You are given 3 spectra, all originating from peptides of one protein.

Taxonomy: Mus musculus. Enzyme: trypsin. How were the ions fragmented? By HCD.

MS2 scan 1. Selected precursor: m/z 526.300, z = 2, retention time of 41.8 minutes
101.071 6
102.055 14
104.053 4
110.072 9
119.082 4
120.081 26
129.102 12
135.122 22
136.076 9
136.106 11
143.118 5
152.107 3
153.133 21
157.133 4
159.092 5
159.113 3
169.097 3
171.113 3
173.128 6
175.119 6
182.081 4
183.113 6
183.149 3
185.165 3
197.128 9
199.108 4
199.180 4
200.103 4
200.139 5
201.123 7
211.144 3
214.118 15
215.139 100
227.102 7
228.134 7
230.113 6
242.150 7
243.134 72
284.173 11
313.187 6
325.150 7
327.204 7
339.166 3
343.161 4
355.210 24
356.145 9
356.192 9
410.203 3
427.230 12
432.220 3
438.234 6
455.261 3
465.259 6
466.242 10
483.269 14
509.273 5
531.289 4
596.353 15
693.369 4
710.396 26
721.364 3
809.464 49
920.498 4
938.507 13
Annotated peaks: 101.071 -> Imm-Q, 102.055 -> Imm-E, 104.053 -> Imm-M, 135.122 -> y1-H2O, 136.106 -> y1-NH3, 153.133 -> y1, 200.103 -> internal QA, 200.139 -> internal NL-CO, 214.118 -> internal VN, 215.139 -> a2, 228.134 -> internal NL, 242.150 -> internal LQ, 243.134 -> b2, 284.173 -> y2, 313.187 -> internal LQA, 325.150 -> internal EVN-H2O, 327.204 -> internal VNL, 343.161 -> internal EVN, 355.210 -> y3, 356.192 -> internal NLQ, 427.230 -> internal NLQA, 438.234 -> b4-H2O, 455.261 -> internal VNLQ, 465.259 -> y4-H2O, 466.242 -> y4-NH3, 483.269 -> y4, 596.353 -> y5, 693.369 -> y6-NH3, 710.396 -> y6, 809.464 -> y7, 920.498 -> y8-H2O, 938.507 -> y8
Likeliest peptide: LEVNLQAMK[Label:13C(6)]
Certainty: confident, 99%

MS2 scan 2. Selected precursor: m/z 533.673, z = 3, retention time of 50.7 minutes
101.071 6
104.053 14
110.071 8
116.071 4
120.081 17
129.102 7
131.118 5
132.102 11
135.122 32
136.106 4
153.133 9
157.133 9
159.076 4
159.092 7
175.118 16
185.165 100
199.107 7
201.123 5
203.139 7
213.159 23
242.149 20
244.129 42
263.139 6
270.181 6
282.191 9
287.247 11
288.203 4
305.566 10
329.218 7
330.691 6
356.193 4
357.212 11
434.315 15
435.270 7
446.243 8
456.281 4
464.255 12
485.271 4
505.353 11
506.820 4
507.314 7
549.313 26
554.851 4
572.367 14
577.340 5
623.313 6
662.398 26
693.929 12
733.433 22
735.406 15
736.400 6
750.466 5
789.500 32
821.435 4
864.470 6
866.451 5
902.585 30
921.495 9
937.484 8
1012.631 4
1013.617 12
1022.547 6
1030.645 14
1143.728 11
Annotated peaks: 101.071 -> Imm-Q, 120.081 -> Imm-F, 135.122 -> y1-H2O, 136.106 -> y1-NH3, 153.133 -> y1, 185.165 -> a2, 201.123 -> internal IS, 213.159 -> b2, 242.149 -> internal LQ, 244.129 -> internal SGV, 270.181 -> internal GVL, 282.191 -> internal FK[Label:13C(6)], 287.247 -> y2, 329.218 -> a4, 356.193 -> internal GNIA, 357.212 -> b4, 434.315 -> y3, 456.281 -> b5, 505.353 -> y4, 507.314 -> y9-NH3++, 572.367 -> y10++, 693.929 -> y13++, 750.466 -> y14++, 789.500 -> y7, 902.585 -> y8, 1013.617 -> y9-NH3, 1030.645 -> y9, 1143.728 -> y10
Likeliest peptide: VISGVLQLGNIAFK[Label:13C(6)]K[Label:13C(6)]
Certainty: confident, 99%

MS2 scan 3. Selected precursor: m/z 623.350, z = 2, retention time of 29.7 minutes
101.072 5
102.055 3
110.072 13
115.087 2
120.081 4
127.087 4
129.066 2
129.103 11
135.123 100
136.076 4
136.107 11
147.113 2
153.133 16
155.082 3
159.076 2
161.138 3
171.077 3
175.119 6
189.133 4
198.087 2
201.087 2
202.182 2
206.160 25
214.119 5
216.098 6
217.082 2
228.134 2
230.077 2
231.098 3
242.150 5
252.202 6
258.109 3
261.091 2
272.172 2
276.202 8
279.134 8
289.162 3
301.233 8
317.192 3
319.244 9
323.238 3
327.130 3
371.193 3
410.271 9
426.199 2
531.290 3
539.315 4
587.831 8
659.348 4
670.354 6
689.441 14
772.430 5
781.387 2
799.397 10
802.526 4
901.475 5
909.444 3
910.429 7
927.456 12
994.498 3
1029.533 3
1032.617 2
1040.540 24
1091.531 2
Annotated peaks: 101.072 -> Imm-Q, 102.055 -> Imm-E, 135.123 -> y1-H2O, 136.107 -> y1-NH3, 153.133 -> y1, 189.133 -> b2-NH3, 206.160 -> b2, 252.202 -> y2, 301.233 -> b3-H2O, 319.244 -> b3, 323.238 -> y3, 371.193 -> internal LQE, 410.271 -> y4, 539.315 -> y5, 587.831 -> y10++, 670.354 -> y6, 781.387 -> y7-H2O, 799.397 -> y7, 909.444 -> y8-H2O, 910.429 -> y8-NH3, 927.456 -> y8, 994.498 -> b9, 1040.540 -> y9
Likeliest peptide: AK[Label:13C(6)]LQEMESAVK[Label:13C(6)]
Certainty: confident, 99%

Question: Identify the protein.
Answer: Myosin-9 (Myh9, Q8VDD5).